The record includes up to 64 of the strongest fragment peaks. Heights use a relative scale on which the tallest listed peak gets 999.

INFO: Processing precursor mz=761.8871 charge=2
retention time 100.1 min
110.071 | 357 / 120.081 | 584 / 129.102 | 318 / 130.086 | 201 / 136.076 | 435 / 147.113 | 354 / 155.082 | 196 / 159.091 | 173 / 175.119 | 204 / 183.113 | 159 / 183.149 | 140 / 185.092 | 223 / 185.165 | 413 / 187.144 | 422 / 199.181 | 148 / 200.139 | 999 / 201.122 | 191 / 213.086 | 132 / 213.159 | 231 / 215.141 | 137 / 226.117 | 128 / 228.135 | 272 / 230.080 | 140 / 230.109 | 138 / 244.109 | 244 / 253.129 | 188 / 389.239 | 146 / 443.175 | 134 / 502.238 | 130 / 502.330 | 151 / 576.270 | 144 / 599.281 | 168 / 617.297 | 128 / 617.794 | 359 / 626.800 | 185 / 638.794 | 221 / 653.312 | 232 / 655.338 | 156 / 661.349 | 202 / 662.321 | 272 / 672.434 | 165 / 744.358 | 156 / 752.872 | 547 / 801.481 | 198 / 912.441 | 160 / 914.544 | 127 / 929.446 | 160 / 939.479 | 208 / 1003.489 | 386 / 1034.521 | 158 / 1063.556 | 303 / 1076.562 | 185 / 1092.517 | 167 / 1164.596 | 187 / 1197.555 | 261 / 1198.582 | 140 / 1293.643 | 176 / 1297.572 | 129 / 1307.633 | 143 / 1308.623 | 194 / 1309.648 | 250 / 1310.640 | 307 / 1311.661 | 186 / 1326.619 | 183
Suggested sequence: QTETC(mmts)LEAVLLEK
Confidence in the match: 0.90
Could also be: none in contention
Mods: methylthio (MMTS) blocking on C5; Molecular formula: C64H111N15O23S2; Intensity explained: 22%; Bond coverage: 9 of 12; Source protein: Proteasome assembly chaperone 1 (Psmg1, A0A8I6A4K6); Position in protein: 71-83; Taxon: Rattus norvegicus; Residues whose order the peaks leave open: Q1-T2, A8-V9, L11-E12
Fragment matches:
147.113,y1
389.239,y3
502.330,y4
672.434,y6
801.481,y7
914.544,y8
1063.556,y9
1164.596,y10
1293.643,y11
230.109,b2
129.102,y1-H2O
130.086,y1-NH3
213.086,b2-NH3
443.175,b4-NH3
752.872,precursor-H2O 2+

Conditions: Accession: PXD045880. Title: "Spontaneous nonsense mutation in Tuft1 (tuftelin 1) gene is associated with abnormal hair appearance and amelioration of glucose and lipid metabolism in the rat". The sample comes from Rattus norvegicus. Experimental condition: strain: BXH6 recombinant inbred; material: liver; genotype: Tuft1 nonsense mutant. The peptides come from proteins digested with trypsin. Fragmentation: HCD; instrument: Orbitrap Exploris 480.